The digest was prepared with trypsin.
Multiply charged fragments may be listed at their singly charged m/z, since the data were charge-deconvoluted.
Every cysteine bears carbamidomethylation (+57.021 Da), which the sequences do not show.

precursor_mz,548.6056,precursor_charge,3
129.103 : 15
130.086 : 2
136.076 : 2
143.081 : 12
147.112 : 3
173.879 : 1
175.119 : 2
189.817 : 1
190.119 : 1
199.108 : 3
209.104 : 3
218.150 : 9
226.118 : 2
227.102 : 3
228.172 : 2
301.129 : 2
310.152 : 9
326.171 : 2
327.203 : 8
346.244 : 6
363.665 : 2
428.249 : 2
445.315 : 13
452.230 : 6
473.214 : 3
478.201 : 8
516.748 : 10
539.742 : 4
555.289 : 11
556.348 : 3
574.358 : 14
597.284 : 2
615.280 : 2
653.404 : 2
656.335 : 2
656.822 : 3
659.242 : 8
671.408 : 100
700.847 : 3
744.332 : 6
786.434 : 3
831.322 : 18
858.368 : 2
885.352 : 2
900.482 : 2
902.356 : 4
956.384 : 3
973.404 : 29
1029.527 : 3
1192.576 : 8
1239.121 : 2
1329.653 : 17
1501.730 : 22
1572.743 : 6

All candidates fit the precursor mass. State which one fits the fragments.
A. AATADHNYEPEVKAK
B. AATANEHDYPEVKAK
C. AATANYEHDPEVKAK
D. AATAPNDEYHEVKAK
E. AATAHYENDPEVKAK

E
In terms of matched b and y ions, the counts are 12 for A, 12 for B, 14 for C, 10 for D and 20 for E.

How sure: 0.99
Peaks accounted for:
m/z 129.10: y1-H2O+
m/z 130.09: y1-NH3+
m/z 136.08: imm(Y)
m/z 143.08: b2+
m/z 147.11: y1+
m/z 199.11: int(PE-CO)
m/z 209.10: int(AH)
m/z 218.15: y2+
m/z 226.12: b3-H2O+
m/z 227.10: int(PE)
m/z 228.17: int(VK)
m/z 301.13: int(HY)
m/z 310.15: int(TAH)
m/z 326.17: int(PEV)
m/z 327.20: y6-H2O++
m/z 346.24: y3+
m/z 363.67: b7-H2O++
m/z 428.25: int(EVKA)
m/z 445.32: y4+
m/z 452.23: b5+
m/z 473.21: int(TAHY)
m/z 478.20: b9-H2O++
m/z 556.35: y5-H2O+
m/z 574.36: y5+
m/z 597.28: b6-H2O+
m/z 615.28: b6+
m/z 653.40: y6-H2O+
m/z 656.82: y11-NH3++
m/z 671.41: y6+
m/z 700.85: y12++
m/z 744.33: b7+
m/z 786.43: y7+
m/z 858.37: b8+
m/z 900.48: y8+
m/z 956.38: b9-NH3+
m/z 973.40: b9+
m/z 1029.53: y9+
m/z 1192.58: y10+
m/z 1329.65: y11+
m/z 1501.73: y13+
m/z 1572.74: y14+